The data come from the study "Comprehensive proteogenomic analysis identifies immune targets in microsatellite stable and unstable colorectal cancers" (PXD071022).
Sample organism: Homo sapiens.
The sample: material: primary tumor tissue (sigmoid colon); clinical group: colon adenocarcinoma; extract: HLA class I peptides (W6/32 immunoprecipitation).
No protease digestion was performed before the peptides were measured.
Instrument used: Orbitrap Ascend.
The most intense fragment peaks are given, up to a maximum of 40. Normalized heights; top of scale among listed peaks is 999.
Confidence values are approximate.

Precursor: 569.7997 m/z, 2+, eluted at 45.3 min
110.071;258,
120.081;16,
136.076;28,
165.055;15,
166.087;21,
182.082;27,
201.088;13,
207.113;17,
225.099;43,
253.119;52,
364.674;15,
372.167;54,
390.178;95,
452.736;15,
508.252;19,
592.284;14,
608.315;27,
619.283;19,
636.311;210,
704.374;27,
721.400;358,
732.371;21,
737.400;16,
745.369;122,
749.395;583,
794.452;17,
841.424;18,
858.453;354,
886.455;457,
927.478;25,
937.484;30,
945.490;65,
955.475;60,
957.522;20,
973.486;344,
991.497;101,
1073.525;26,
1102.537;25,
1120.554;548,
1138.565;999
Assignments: 858.45 -> b7, 745.37 -> b6, 136.08 -> immonium Y, 182.08 -> y1, 957.52 -> b8, 841.42 -> b7-NH3, 794.45 -> b7-CH4SO, 364.67 -> b6-NH3²⁺
Peptide: KVM[Oxidation]QQNLVY [90%]
Mods: oxidation on M3; Formula: C50H83N13O15S; Theoretical neutral mass: 1137.5852 Da; Precursor mass error: -0.3 ppm; Matched intensity: 12%; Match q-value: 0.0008; From protein: Cartilage-associated protein (CRTAP, O75718); Protein positions: 329-337; Species: Homo sapiens; Order taken from the database: K1-N6
Further peaks fit a co-eluting peptide: RYSTQIHSF [z=2] - 166.09 -> y1, 253.12 -> y2, 390.18 -> y3, 508.25 -> b4, 636.31 -> b5, 732.37 -> y6, 749.40 -> b6, 886.46 -> b7, 973.49 -> b8